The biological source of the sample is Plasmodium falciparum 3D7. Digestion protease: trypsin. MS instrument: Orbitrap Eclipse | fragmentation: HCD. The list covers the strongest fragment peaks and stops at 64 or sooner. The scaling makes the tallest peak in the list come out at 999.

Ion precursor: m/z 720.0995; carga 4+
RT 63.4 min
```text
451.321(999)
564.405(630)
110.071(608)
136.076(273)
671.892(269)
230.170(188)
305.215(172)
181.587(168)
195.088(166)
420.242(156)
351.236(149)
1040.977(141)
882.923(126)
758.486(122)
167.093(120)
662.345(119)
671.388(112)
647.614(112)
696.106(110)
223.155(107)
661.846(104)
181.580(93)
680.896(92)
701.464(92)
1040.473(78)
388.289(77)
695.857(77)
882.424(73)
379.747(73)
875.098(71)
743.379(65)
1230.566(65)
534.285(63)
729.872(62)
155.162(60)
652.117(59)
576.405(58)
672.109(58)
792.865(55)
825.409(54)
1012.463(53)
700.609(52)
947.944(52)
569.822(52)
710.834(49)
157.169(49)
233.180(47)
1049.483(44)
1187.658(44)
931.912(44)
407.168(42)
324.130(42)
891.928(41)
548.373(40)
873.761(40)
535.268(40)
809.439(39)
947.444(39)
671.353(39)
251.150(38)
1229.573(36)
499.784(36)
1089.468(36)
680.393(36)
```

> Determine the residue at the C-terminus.
Lysine (K)

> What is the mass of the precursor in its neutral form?
From (m/z − 1.00728) × 4 we get 2876.369 Da.

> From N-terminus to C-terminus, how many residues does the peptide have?
Its length is 16 residues.

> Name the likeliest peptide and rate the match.
- [TMTpro]-DNGK[TMTpro]DS[Phospho]DYYDEEGHIK[TMTpro] [0.99]

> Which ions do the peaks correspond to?
110.07	Imm-H
136.08	Imm-Y
167.09	int GH-CO
195.09	int GH
223.16	int HI-CO
251.15	int HI
305.22	cleaved tag
324.13	int EGH
351.24	y3^2
379.75	y4^2
420.24	b1
451.32	y1
499.78	y6-H2O^2
534.29	b2
564.41	y2
569.82	b5^2
661.85	b7-H3PO4^2
662.35	b7-H3PO4^2+i
701.46	y3
710.83	b7^2
743.38	b8-H3PO4^2
758.49	y4
882.42	b10-H3PO4^2
882.92	b10-H3PO4^2+i
1229.57	y15^2

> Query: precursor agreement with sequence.
By calculation the m/z is 720.0995, which means an error of +0.1 ppm.

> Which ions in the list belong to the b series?
b1, b2, b5 and b7.